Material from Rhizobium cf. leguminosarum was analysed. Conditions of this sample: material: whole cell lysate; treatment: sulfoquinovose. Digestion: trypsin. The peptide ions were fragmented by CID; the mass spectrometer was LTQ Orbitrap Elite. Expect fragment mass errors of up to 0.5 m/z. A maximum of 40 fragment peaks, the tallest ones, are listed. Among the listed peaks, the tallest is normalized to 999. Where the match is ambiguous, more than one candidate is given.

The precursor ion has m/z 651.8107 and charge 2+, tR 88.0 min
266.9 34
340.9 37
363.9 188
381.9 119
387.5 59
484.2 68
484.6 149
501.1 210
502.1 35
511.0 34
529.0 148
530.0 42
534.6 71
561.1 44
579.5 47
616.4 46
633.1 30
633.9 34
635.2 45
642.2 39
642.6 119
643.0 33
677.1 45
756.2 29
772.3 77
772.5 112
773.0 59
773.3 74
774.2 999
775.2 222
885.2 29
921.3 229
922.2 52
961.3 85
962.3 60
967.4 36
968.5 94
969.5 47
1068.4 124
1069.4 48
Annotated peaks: 363.9 [b3-H2O] | 381.9 [b3] | 387.5 [y7++] | 501.1 [a4] | 511.0 [b4-H2O] | 529.0 [b4] | 530.0 [b4 iso1] | 534.6 [y9++] | 642.6 [precursor-H2O++] | 677.1 [y6] | 756.2 [y7-H2O] | 774.2 [y7] | 775.2 [y7 iso1] | 921.3 [y8] | 922.2 [y8 iso1] | 1068.4 [y9] | 1069.4 [y9 iso1]
Candidates:
1) FSFFPSGTHLY (prob. 99%)
Calculated monoisotopic mass: 1301.6081 Da
Matched intensity: 68%
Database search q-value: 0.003
Specificity: one end was not made by the enzyme